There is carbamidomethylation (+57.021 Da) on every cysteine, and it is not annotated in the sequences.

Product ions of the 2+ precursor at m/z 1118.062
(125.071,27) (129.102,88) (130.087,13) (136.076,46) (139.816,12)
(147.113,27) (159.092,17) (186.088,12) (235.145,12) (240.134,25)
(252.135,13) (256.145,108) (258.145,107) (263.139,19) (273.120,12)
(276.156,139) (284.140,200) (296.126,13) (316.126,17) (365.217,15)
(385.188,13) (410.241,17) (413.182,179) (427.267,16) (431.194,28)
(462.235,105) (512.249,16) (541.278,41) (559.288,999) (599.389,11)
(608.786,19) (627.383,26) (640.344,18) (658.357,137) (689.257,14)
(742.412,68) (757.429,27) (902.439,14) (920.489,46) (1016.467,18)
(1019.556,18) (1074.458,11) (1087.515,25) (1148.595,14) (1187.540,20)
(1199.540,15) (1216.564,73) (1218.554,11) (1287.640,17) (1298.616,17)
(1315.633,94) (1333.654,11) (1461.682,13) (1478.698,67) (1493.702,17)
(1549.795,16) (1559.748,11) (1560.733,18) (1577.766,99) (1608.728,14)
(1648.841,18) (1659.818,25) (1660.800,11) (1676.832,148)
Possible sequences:
- KLGQSLDCNAEVYVVPWEK	almost certain, 99%
Modifications: only the fixed ones; Theoretical neutral mass: 2234.1042 Da; Explained intensity: 92%; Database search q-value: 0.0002; Species: Homo sapiens
Ion assignments:
(125.071,27)(?) (129.102,88)(y1-H2O) (130.087,13)(y1-NH3) (136.076,46)(immonium Y) (139.816,12)(?)
(147.113,27)(y1) (159.092,17)(immonium W) (186.088,12)(internal-GQ) (235.145,12)(internal-VY-CO) (240.134,25)(?)
(252.135,13)(?) (256.145,108)(internal-PW-CO) (258.145,107)(y2-H2O) (263.139,19)(internal-VY) (273.120,12)(internal-GQS)
(276.156,139)(y2) (284.140,200)(internal-PW) (296.126,13)(?) (316.126,17)(?) (365.217,15)(?)
(385.188,13)(?) (410.241,17)(b4-NH3) (413.182,179)(internal-PWE) (427.267,16)(b4) (431.194,28)(?)
(462.235,105)(y3) (512.249,16)(internal-VPWE) (541.278,41)(y4-H2O) (559.288,999)(y4) (599.389,11)(a6)
(608.786,19)(b11++) (627.383,26)(b6) (640.344,18)(y5-H2O) (658.357,137)(y5) (689.257,14)(?)
(742.412,68)(b7) (757.429,27)(y6) (902.439,14)(b8) (920.489,46)(y7) (1016.467,18)(?)
(1019.556,18)(y8) (1074.458,11)(?) (1087.515,25)(b10) (1148.595,14)(y9) (1187.540,20)(?)
(1199.540,15)(b11-NH3) (1216.564,73)(b11) (1218.554,11)(?) (1287.640,17)(a12) (1298.616,17)(b12-NH3)
(1315.633,94)(b12) (1333.654,11)(?) (1461.682,13)(b13-NH3) (1478.698,67)(b13) (1493.702,17)(y12)
(1549.795,16)(?) (1559.748,11)(b14-H2O) (1560.733,18)(b14-NH3) (1577.766,99)(b14) (1608.728,14)(y13)
(1648.841,18)(a15) (1659.818,25)(b15-NH3) (1660.800,11)(?) (1676.832,148)(b15)

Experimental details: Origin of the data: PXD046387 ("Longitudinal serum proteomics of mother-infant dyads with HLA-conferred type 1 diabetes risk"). The specimen is from Homo sapiens. The sample: material: serum; clinical group: HLA-conferred type 1 diabetes risk. The peptides result from digestion with trypsin. Data were collected with HCD fragmentation on Q Exactive HF.